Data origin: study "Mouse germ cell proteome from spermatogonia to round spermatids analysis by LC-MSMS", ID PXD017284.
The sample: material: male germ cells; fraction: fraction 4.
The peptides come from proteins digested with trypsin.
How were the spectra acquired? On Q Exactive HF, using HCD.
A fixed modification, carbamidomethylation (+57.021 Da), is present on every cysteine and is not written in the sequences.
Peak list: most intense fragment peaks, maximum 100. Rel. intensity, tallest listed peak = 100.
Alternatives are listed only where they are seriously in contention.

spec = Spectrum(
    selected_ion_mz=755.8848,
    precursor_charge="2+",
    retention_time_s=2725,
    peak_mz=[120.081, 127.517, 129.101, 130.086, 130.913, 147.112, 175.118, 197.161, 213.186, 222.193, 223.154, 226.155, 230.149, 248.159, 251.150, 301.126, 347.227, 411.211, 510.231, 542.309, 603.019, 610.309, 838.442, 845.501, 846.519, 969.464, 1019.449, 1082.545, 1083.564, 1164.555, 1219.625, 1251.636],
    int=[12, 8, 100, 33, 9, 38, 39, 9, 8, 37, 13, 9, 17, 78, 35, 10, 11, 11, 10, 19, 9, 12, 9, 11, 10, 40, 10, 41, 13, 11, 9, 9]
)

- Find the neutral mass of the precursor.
  Take the m/z, subtract 1.00728, multiply what remains by 2, and you get 1509.755 Da.

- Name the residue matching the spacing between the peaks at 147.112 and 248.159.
  The difference is 101.047, which corresponds to threonine (T), residue mass 101.048.

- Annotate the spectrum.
  F immonium (120.081), y1-H2O (129.101), y1-NH3 (130.086), y1 (147.112), int. HL-CO (223.154), y2-H2O (230.149), y2 (248.159), int. HL (251.150), y3 (347.227), b3-H2O (411.211), b4 (542.309), y10++ (610.309), y7 (838.442), y8 (969.464), y9 (1082.545), b9 (1164.555), y10 (1219.625)

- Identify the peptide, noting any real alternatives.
  KYHLMQFSEVTK
P(correct): 99%
Other contenders: n/a

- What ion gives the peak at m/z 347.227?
  The peak at m/z 347.227 is the ion y3, which here means the last 3 residues (VTK), charge 1+.

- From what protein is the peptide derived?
  PCI domain-containing protein 2 (Pcid2, Q8BFV2), residues 273 to 284.

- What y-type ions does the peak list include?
  y1, y2, y3, y7, y8, y9 and y10.

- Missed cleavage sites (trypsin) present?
  1, located after K1.